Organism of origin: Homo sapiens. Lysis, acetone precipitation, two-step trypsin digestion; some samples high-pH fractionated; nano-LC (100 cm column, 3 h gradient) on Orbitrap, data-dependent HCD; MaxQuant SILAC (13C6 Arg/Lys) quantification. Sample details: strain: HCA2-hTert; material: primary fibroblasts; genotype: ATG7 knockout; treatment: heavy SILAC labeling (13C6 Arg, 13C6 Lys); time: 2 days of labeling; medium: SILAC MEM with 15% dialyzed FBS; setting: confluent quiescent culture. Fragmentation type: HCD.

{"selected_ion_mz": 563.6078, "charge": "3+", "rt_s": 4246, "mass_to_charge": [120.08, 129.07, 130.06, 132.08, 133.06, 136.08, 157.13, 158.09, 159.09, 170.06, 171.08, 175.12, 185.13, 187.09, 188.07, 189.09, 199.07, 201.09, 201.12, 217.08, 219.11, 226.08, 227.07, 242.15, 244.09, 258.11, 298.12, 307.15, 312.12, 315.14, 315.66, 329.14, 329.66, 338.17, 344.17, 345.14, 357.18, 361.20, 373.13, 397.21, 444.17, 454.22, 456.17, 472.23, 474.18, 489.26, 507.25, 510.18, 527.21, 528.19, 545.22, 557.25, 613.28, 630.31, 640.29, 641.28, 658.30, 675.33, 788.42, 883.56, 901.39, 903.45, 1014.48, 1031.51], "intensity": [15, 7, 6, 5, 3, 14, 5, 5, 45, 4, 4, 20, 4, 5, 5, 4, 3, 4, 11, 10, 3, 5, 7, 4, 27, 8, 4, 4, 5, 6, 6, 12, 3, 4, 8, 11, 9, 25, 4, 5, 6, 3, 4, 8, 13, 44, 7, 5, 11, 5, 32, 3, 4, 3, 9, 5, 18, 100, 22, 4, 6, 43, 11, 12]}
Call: TDQEAIQDLWQWR
Confidence in the match: very high
Next best: n/a
Chemical formula: C75H109N21O24 | Theoretical neutral mass: 1687.7954 Da | Mass error: +3.6 ppm | Bond coverage: 11 of 12 | Organism: Homo sapiens | Precursor neutral mass: 1687.802 Da | Stretches of unproven order: T1-D2
Ions assigned: 157.13 internal AI-CO, 158.09 y1-NH3, 159.09 imm. W, 175.12 y1, 185.13 internal AI, 189.09 a2, 199.07 b2-H2O, 201.09 internal EA, 217.08 b2, 242.15 internal IQ, 244.09 internal DQ, 258.11 internal QE, 315.14 internal WQ, 329.14 internal QEA, 329.66 y4-NH3(2+), 338.17 y4(2+), 344.17 y2-NH3, 345.14 b3, 357.18 internal IQD, 361.20 y2, 373.13 internal DQE, 444.17 internal DQEA, 456.17 b4-H2O, 472.23 y3-NH3, 474.18 b4, 489.26 y3, 507.25 y7-H2O(2+), 527.21 b5-H2O, 528.19 b5-NH3, 545.22 b5, 640.29 b6-H2O, 658.30 b6, 675.33 y4, 788.42 y5, 901.39 b8, 903.45 y6, 1014.48 b9, 1031.51 y7